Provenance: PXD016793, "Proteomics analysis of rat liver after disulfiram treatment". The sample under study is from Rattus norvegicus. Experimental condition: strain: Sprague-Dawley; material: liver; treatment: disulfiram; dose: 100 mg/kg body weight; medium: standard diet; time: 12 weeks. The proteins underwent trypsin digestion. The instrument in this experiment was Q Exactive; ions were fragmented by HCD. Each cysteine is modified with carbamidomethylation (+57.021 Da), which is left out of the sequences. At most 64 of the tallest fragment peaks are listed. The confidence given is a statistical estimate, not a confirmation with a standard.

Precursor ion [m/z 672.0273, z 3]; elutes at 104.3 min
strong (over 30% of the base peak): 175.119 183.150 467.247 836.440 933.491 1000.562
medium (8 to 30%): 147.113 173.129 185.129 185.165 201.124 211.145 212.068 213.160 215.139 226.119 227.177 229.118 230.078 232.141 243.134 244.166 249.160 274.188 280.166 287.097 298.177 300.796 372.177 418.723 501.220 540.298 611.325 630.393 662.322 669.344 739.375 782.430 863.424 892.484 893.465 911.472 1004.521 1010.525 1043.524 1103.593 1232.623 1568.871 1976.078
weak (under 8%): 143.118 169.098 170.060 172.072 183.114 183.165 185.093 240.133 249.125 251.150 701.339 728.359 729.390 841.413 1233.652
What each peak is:
* 175.12 = y1 +R
* 274.19 = y2 +V
* 611.33 = y5 +AHE
* 739.38 = y6 +Q
* 836.44 = y7 +P
* 418.72 = y7 2+
* 933.49 = y8 +P
* 467.25 = y8 2+
* 1004.52 = y9 +A
* 1103.59 = y10 +V
* 1232.62 = y11 +E
* 211.15 = b2 +PL
* 298.18 = b3 +S
* 540.30 = b5 +IE
* 669.34 = b6 +E
* 782.43 = b7 +I
* 911.47 = b8 +E
* 1010.53 = b9 +V
* 280.17 = b3-H2O
* 893.47 = b8-H2O
* 183.15 = a2
* 169.10 = int. AP
* 173.13 = int. LS-CO
* 183.11 = int. LS-H2O
* 201.12 = int. LS
* 215.14 = int. IE-CO
* 226.12 = int. PQ
* 229.12 = int. EV
* 243.13 = int. IE
* 372.18 = int. IEE
* 501.22 = int. EEIE
* 662.32 = int. PQAHEV
Best match: PLSIEEIEVAPPQAHEVR
Estimated confidence: confident, 99%
PTMs: none
Calculated mass: 2013.0531 Da
Matched intensity: 64%
Backbone bonds with an ion: 13 of 17